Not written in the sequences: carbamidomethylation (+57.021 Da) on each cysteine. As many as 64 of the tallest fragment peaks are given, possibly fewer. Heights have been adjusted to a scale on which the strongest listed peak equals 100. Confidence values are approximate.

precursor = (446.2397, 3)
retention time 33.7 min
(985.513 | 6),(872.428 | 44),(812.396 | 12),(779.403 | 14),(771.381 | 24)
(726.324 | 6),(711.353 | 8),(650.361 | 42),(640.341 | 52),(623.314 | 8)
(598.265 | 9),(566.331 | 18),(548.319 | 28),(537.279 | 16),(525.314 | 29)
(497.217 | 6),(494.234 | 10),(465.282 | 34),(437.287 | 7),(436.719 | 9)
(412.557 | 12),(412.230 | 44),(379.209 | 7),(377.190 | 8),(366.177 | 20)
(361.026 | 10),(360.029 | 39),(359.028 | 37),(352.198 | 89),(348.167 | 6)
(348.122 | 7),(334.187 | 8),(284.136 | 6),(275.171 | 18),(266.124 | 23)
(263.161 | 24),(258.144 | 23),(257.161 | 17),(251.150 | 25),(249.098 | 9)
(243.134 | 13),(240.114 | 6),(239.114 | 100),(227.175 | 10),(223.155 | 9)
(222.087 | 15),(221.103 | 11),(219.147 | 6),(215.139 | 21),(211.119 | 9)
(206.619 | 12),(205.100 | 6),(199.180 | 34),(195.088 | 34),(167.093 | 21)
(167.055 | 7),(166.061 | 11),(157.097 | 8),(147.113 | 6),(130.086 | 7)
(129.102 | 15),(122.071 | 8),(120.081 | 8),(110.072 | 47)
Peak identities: 147.113 y1 +K, 275.171 y2 +Q, 412.230 y3 +H, 206.619 y3++, 525.314 y4 +L, 263.161 y4++, 640.341 y5 +D, 771.381 y6 +M, 872.428 y7 +T, 436.719 y7++, 985.513 y8 +I, 412.557 y10+++ +HL, 239.114 b2 +TH, 352.198 b3 +L, 465.282 b4 +I, 566.331 b5 +T, 812.396 b7 +MD, 129.102 y1-H2O, 130.086 y1-NH3, 257.161 y2-H2O, 258.144 y2-NH3, 623.314 y5-NH3, 377.190 y6-H2O++, 221.103 b2-H2O, 334.187 b3-H2O, 548.319 b5-H2O, 211.119 a2, 437.287 a4, 199.180 int(LI-CO), 215.139 int(IT), 223.155 int(HL-CO), 227.175 int(LI), 251.150 int(HL), 266.124 int(HQ), 348.122 int(TMD), 366.177 int(DLH), 379.209 int(LHQ), 494.234 int(DLHQ), 497.217 int(MDLH), 110.072 immonium H
Assignment: THLITMDLHQK
Certainty: tentative
Lower-ranked matches: THIITMDLHQK (tentative)
I/L variants: identical fragment masses.
Observed mass: 1335.697 Da

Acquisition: organism=Homo sapiens. The data were collected using HCD fragmentation.